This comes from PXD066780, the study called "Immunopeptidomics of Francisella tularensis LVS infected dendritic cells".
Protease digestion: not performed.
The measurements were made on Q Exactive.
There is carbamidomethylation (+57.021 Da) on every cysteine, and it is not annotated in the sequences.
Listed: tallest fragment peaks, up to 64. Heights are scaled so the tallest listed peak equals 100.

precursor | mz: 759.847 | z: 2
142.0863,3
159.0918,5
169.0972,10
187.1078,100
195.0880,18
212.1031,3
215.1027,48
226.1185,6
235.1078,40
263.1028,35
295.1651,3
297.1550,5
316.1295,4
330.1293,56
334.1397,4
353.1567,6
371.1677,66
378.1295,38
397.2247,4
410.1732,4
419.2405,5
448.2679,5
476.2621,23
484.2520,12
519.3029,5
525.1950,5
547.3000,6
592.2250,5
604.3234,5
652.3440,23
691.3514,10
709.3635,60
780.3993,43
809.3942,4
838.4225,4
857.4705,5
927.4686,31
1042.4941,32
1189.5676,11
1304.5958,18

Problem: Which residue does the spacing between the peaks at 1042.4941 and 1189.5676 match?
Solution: The peaks are 147.0735 apart, matching phenylalanine (F) with residue mass 147.0684.

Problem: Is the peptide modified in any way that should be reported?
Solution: The answer is no.

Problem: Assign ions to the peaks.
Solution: 371.1677 = y4, 484.2520 = y5, 652.3440 = y7, 709.3635 = y8, 780.3993 = y9, 927.4686 = y10, 1042.4941 = y11, 1189.5676 = y12, 1304.5958 = y13, 215.1027 = b2, 330.1293 = b3, 592.2250 = b5, 353.1567 = y4-H2O, 691.3514 = y8-H2O, 187.1078 = a2, 169.0972 = int PA, 195.0880 = int HG, 226.1185 = int AGP, 235.1078 = int DF-CO, 263.1028 = int DF, 297.1550 = int AGPA, 334.1397 = int DFA, 378.1295 = int DFD, 410.1732 = int FDF, 419.2405 = int PAIH, 476.2621 = int PAIHG, 525.1950 = int DFDF

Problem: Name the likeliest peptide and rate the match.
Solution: DVDFDFAGPAIHGSA (prob. 99%)